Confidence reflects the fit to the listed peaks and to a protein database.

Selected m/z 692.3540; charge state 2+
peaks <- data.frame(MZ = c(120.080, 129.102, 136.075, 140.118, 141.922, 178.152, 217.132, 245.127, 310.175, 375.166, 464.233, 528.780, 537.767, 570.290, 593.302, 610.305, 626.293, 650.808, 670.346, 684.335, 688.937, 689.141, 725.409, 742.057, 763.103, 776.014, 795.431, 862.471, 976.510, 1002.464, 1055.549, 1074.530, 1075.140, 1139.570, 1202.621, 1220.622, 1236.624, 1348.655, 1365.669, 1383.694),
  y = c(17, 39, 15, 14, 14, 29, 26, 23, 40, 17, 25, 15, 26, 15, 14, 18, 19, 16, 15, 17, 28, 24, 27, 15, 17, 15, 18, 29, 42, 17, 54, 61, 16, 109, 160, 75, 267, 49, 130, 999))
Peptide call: FPYNHRMKKY
Match probability: 99%
Modifications: none | Formula: C65H94N18O14S | Mass error: +1.2 ppm | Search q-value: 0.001 | From protein: Aconitate hydratase, mitochondrial (ACO2, Q99798) | Position in protein: 297-306 | Observed mass: 1382.693 Da
Peaks accounted for: y2 (310.175), y5 (725.409), y6 (862.471), y7 (976.510), y8 (1139.570), y8 2+ (570.290), y9 (1236.624), b2 (245.127), b8 (1074.530), b8 2+ (537.767), b9 (1202.621), y9-NH3 2+ (610.305), b9-NH3 2+ (593.302), a2 (217.132), parent (1383.694), int(PYN) (375.166), imm(F) (120.080), imm(Y) (136.075)

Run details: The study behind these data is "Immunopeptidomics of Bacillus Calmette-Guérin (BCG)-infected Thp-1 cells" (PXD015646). The study looks for mycobacterial peptides presented by HLA molecules on THP-1 macrophages infected with BCG, to find new tuberculosis vaccine antigens. HLA class I (W6/32) peptides were eluted from infected cells under several conditions (live or heat-killed BCG, with or without IFN-gamma plus anti-IL10, harvested at 1 or 7 days). Each sample was split into two HPLC fraction pools. Recorded for this sample: organism: Homo sapiens infected with Mycobacterium bovis BCG; strain: THP-1; material: macrophage-like cells (PMA-differentiated); treatment: infection with BCG-GFP; extract: HLA class I-bound peptides (W6/32 immunoprecipitation); fraction: pooled odd HPLC fractions. Was there a digestion step? No, the peptides were measured without protease treatment. Spectra were acquired on Orbitrap Fusion Lumos.